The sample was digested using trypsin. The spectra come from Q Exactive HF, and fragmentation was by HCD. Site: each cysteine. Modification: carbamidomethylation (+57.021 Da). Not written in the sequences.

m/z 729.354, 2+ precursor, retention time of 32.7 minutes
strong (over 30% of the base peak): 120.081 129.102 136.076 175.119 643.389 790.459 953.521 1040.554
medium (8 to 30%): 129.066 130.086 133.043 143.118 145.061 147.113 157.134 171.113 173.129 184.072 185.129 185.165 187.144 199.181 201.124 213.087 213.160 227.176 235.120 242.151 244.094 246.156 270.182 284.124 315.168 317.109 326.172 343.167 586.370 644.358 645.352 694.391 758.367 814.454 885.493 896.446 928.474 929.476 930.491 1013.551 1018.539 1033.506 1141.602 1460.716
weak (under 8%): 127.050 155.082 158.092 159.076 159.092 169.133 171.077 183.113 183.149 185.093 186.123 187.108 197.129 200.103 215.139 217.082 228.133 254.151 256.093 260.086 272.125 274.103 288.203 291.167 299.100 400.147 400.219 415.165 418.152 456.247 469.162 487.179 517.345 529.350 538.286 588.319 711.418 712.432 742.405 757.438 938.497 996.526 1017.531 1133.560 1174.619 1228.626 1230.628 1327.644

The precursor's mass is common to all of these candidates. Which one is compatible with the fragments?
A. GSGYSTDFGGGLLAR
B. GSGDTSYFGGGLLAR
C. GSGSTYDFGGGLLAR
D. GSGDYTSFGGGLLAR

Pick B, GSGDTSYFGGGLLAR. Count of matched b and y ions: 7 for A, 11 for B, 7 for C and 9 for D.

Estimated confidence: 99%
Assignments: {"790.459": "y8", "643.389": "y7", "953.521": "y9", "1040.554": "y10", "175.119": "y1", "136.076": "Y immonium", "120.081": "F immonium", "1141.602": "y11", "145.061": "b2", "184.072": "b3-H2O", "586.370": "y6", "246.156": "y2", "317.109": "b4", "260.086": "int. SGD", "400.147": "b5-H2O", "274.103": "int. GDT", "487.179": "b6-H2O", "127.050": "b2-H2O", "158.092": "y1-NH3", "299.100": "b4-H2O", "529.350": "y5", "228.133": "int. GGL", "256.093": "int. GDT-H2O"}